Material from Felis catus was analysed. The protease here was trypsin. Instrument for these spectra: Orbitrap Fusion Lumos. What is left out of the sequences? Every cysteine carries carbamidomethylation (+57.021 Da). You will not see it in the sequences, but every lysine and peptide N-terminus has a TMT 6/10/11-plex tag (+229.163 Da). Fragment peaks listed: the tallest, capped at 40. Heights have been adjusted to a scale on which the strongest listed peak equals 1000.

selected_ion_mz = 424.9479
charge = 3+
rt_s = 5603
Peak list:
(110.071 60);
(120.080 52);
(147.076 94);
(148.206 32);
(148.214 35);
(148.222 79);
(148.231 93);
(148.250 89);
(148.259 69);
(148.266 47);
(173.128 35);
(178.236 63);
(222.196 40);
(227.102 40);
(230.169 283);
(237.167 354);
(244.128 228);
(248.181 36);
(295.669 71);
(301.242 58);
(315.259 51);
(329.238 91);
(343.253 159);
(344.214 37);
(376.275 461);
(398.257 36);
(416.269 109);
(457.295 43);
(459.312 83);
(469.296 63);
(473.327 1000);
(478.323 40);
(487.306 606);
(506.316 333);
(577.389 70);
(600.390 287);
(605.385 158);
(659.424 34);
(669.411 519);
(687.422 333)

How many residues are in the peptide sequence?
8 residues long.

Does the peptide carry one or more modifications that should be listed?
None to report.

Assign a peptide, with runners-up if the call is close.
VSAISLPK
Estimated probability: 99%
Also possible: none

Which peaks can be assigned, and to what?
y1 at 376.28; y2 at 473.33; y2++ at 237.17; b1 at 329.24; b2 at 416.27; b3 at 487.31; b4 at 600.39; b5 at 687.42; b2-H2O at 398.26; b3-H2O at 469.30; b5-H2O at 669.41; a1 at 301.24; a3 at 459.31; a5 at 659.42; intact tag at 230.17

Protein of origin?
trypsin (LOC101085453, A0ABI7Z157), residues 123 to 130.

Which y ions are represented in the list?
y1 and y2.

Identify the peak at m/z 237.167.
mz=237.167; ion=y2++; description=the last 2 residues (PK), charge 2+

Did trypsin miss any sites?
No missed cleavages.